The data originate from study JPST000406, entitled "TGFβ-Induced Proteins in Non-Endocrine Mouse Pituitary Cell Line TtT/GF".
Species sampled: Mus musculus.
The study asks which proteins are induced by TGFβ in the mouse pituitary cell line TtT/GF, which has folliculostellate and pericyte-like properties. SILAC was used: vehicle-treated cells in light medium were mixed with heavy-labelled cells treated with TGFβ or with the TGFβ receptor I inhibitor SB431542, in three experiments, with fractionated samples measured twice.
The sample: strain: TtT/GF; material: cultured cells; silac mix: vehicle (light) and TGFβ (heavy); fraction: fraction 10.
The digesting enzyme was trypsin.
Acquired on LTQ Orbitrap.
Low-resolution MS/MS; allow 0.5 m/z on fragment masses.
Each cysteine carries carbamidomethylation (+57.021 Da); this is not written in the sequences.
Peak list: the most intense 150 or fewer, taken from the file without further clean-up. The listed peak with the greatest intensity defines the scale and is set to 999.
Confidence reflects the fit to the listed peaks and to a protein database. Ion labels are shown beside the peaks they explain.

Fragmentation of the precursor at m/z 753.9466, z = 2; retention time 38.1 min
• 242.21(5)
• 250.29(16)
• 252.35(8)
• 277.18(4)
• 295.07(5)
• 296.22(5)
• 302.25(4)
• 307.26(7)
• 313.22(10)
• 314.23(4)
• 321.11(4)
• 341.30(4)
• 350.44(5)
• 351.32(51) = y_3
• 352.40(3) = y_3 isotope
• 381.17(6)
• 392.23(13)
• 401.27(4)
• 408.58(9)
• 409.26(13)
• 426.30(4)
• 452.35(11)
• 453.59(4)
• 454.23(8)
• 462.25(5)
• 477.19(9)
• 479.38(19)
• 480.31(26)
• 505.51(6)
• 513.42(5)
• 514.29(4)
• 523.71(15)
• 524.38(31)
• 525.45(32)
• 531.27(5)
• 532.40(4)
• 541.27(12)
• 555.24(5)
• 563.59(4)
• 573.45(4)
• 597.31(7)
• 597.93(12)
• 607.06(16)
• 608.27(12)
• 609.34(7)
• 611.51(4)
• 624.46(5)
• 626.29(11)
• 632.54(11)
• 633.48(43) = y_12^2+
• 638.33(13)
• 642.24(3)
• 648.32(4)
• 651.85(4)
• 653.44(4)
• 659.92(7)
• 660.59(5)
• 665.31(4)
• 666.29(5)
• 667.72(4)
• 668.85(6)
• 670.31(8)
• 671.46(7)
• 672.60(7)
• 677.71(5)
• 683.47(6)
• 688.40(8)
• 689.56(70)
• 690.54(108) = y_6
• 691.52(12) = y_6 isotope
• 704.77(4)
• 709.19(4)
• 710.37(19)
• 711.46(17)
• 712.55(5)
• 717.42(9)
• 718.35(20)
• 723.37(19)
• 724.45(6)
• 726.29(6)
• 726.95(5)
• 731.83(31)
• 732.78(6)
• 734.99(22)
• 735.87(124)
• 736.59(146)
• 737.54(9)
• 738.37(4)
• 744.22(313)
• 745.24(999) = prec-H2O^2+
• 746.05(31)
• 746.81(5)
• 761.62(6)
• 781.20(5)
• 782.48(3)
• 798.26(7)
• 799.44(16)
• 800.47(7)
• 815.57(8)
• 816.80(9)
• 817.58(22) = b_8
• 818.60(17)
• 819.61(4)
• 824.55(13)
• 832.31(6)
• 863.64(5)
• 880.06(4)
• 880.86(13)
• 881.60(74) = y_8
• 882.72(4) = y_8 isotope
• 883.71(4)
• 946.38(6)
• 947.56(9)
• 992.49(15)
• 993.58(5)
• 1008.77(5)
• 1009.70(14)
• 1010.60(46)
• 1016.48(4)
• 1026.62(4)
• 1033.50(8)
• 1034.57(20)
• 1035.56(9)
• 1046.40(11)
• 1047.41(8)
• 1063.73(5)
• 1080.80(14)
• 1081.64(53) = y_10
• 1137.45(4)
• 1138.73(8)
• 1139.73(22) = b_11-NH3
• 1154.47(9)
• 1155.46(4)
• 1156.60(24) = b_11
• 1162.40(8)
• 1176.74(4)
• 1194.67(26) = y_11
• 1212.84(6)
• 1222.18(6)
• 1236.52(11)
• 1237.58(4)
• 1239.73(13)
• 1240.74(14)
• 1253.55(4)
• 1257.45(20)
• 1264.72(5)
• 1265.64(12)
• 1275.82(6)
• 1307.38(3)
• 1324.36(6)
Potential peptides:
#1 QLALAEGK(+6.02)PIETPK(+6.02) (near certain)
Elemental formula: C55[13C]12H115N17O21
Calculated mass: 1505.8856 Da
Error: -4.6 ppm
Explained intensity: 44%
Cleavages seen: 6 of 13
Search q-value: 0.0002
From protein: Methionine--tRNA ligase, cytoplasmic (Mars1, Q68FL6)
Organism: Mus musculus
Neutral mass: 1505.879 Da